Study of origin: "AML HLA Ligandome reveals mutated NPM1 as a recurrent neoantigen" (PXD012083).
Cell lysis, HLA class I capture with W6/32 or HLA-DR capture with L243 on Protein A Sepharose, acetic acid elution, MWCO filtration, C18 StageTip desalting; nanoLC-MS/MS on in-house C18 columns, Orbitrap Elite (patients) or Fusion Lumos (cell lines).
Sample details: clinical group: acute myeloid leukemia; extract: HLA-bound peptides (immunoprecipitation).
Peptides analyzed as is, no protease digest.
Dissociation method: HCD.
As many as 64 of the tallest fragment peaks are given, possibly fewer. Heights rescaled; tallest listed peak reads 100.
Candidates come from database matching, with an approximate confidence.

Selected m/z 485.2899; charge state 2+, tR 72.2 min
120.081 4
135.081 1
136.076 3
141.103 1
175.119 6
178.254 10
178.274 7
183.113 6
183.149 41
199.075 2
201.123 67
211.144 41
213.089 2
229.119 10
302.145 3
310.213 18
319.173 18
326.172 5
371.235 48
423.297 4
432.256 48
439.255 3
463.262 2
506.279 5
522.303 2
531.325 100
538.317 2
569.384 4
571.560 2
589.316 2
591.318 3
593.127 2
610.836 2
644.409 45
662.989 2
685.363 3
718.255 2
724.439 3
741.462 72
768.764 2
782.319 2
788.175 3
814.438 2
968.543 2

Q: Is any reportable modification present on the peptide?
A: The answer is no.

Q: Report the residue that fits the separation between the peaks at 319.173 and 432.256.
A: The gap is 113.083, which matches leucine or isoleucine (L/I), residue mass 113.084.

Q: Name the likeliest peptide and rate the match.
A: DLPLVIGSR
Match probability: 99%

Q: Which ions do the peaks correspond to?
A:
- y5, 531.33
- y7, 741.46
- a2, 201.12
- y7++, 371.24
- y4, 432.26
- y6, 644.41
- int(LP-CO), 183.15
- int(LP), 211.14
- y3, 319.17
- int(PLV), 310.21
- b2, 229.12
- y1, 175.12
- b3, 326.17
- int(LPLV), 423.30
- b4, 439.26
- y3-NH3, 302.15
- y7-NH3, 724.44

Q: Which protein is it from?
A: Thioredoxin-interacting protein (TXNIP, Q9H3M7), residues 291 to 299.

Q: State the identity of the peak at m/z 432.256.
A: That peak, m/z 432.256, is y4: the last 4 residues (IGSR), charge 1+.

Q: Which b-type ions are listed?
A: b2, b3 and b4.